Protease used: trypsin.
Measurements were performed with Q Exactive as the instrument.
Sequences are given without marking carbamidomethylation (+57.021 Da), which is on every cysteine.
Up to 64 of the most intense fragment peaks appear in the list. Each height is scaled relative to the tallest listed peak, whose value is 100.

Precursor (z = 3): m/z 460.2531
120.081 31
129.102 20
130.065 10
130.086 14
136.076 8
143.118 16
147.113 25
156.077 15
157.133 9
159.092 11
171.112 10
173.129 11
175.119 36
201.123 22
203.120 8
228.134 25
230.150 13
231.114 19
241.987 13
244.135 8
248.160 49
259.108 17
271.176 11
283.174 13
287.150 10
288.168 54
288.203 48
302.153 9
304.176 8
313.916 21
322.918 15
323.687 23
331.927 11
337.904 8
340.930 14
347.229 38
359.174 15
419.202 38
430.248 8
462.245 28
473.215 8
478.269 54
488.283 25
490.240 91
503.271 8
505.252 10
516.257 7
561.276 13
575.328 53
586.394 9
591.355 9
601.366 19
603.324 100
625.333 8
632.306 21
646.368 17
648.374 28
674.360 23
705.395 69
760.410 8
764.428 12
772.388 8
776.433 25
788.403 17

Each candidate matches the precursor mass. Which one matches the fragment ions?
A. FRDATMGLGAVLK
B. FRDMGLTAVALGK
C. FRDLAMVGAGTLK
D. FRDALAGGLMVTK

Candidate D, FRDALAGGLMVTK. b and y ions with a match: 4 for A, 3 for B, 5 for C and 14 for D.

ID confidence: 0.99
Marked peaks:
| m/z | ion |
|---|---|
| 147.113 | y1 |
| 248.160 | y2 |
| 347.229 | y3 |
| 478.269 | y4 |
| 591.355 | y5 |
| 648.374 | y6 |
| 705.395 | y7 |
| 776.433 | y8 |
| 304.176 | b2 |
| 419.202 | b3 |
| 490.240 | b4 |
| 603.324 | b5 |
| 674.360 | b6 |
| 788.403 | b8 |
| 129.102 | y1-H2O |
| 130.086 | y1-NH3 |
| 230.150 | y2-H2O |
| 287.150 | b2-NH3 |
| 473.215 | b4-NH3 |
| 462.245 | a4 |
| 575.328 | a5 |
| 646.368 | a6 |
| 760.410 | a8 |
| 143.118 | internal-GL-CO |
| 171.112 | internal-GL |
| 173.129 | internal-VT-CO |
| 201.123 | internal-VT |
| 203.120 | internal-MV-CO |
| 228.134 | internal-GGL |
| 231.114 | internal-MV |
| 302.153 | internal-GLM |
| 359.174 | internal-GGLM |
| 120.081 | F immonium |